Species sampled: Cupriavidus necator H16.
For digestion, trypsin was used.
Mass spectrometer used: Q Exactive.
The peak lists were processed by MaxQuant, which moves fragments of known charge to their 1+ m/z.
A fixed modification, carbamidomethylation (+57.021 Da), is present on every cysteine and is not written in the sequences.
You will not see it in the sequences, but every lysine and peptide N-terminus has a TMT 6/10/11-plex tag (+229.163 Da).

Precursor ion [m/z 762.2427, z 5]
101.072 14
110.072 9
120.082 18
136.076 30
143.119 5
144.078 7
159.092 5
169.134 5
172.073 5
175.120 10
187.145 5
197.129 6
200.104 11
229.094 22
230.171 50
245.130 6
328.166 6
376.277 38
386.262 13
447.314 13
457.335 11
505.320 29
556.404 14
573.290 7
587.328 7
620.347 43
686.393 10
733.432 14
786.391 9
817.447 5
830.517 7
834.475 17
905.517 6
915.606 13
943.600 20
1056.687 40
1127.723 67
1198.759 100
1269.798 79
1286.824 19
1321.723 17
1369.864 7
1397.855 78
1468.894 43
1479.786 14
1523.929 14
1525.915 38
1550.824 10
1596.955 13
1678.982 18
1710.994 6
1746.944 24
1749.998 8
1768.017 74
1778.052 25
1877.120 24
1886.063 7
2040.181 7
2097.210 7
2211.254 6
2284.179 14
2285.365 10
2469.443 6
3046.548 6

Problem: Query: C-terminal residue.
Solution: Lysine [K].

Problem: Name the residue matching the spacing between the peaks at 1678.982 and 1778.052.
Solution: The two peaks differ by 99.070; this matches valine (V), residue mass 99.068.

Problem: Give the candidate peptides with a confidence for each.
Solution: KENIIAAAQAGANGYVVKPFTAATLDEK (0.99)

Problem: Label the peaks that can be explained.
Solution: 1198.759 b7, 1269.798 b8, 1397.855 b9, 1768.017 b14, 1127.723 b6, 230.171 tag ion, 620.347 y3, 1468.894 b10, 1056.687 b5, 376.277 y1, 1525.915 b11, 136.076 Imm-Y, 505.320 y2, 1778.052 y12, 1877.120 y13, 943.600 b4, 120.082 Imm-F, 1678.982 y11, 1321.723 y10, 834.475 y5, 733.432 y4, 556.404 int. VVK, 101.072 Imm-Q, 1596.955 b12, 915.606 a4, 200.104 int. AQ, 457.335 int. VK, 1749.998 b14-H2O, 830.517 b3, 2040.181 y14, 1369.864 a9, 2097.210 y15, 144.078 int. NG-CO, 2469.443 b18-NH3, 905.517 y6, 2211.254 y16, 245.130 int. PF, 1710.994 b13, 172.073 int. NG, 817.447 y5-NH3

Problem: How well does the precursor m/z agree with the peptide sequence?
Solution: Compared with the calculated m/z (762.2423), the error amounts to +0.5 ppm.

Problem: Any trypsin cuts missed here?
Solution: 1, on the C-terminal side of K1.

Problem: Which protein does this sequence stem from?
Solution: Chemotaxis protein CheY (cheY1, Q0K4M9), residues 91 to 118.